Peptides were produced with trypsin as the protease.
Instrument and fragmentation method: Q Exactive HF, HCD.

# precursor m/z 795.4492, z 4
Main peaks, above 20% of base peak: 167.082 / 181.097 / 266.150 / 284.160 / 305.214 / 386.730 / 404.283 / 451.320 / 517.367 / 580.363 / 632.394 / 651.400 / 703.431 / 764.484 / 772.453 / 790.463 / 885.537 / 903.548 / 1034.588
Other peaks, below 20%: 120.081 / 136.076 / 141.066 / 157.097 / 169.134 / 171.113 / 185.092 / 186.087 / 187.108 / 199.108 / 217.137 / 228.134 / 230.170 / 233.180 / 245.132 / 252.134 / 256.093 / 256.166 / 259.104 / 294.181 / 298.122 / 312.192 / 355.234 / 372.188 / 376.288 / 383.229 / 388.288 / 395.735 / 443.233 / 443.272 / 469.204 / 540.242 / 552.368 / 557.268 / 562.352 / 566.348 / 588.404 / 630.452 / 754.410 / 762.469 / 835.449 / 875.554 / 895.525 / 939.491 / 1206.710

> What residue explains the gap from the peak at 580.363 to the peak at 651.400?
A residue mass of 71.037, that of alanine (A), matches the observed gap of 71.037.

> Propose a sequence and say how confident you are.
(tmtpro)-VIDASIMPSVVSGNLNAPTIMIAEK(tmtpro)
Confidence: 0.99
Competing matches: none found

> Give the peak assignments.
157.10 int(PS-CO)
167.08 int(PS-H2O)
171.11 int(PT-CO)
181.10 int(PT-H2O)
185.09 int(PS)
186.09 int(NA)
187.11 int(SV)
199.11 int(PT)
217.14 int(IM-CO)
228.13 int(NL)
245.13 int(IM)
259.10 int(SGN)
266.15 int(PSV-H2O)
284.16 int(PSV)
294.18 int(PTI-H2O)
305.21 whole tag
312.19 int(PTI)
372.19 int(SGNL)
376.29 a1
383.23 int(PSVV)
404.28 b1
443.23 int(PTIM)
451.32 y1
517.37 b2
562.35 y2-H2O
580.36 y2
632.39 b3
651.40 y3
703.43 b4
762.47 a5
764.48 y4
772.45 b5-H2O
790.46 b5
875.55 a6
885.54 b6-H2O
895.53 y5
903.55 b6
1034.59 b7
1206.71 y8